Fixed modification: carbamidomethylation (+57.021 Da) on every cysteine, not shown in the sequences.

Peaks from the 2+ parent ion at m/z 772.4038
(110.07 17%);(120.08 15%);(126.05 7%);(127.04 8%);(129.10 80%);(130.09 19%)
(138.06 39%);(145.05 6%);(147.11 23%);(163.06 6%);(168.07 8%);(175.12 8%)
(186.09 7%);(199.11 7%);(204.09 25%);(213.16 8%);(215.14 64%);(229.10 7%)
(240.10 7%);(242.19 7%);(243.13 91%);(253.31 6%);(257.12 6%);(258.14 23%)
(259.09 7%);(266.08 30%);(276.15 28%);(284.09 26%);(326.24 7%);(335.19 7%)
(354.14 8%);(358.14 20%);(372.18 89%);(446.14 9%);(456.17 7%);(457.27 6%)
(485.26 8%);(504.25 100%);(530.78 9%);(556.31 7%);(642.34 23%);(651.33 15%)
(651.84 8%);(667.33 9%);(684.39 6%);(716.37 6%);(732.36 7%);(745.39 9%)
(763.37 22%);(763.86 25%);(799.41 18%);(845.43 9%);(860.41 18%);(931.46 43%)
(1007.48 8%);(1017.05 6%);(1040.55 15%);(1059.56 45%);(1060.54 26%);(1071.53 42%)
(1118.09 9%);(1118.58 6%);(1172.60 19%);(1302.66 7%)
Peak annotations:
504.25,y4+
243.13,b2+
372.18,b3+
129.10,y1-H2O+
215.14,a2+
1059.56,y9+
931.46,y8+
276.15,y2+
258.14,y2-H2O+
147.11,y1+
642.34,y11-H2O++
358.14,internal PME
130.09,y1-NH3+
860.41,y7+
799.41,b7+
651.33,y11++
1040.55,b9+
745.39,y6+
485.26,b4+
229.10,internal PM
242.19,internal IK
259.09,internal EE
684.39,b6+
ID: LEEIKADLQPMEK 0.99
Modifications: none | Calculated mass: 1542.7963 Da | Share of listed intensity explained: 60% | Bonds covered: 9 of 12

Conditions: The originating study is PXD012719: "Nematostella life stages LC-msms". Material from Nematostella vectensis was analysed. The peptides come from proteins digested with trypsin. Fragment spectra were generated by HCD and measured on Q Exactive.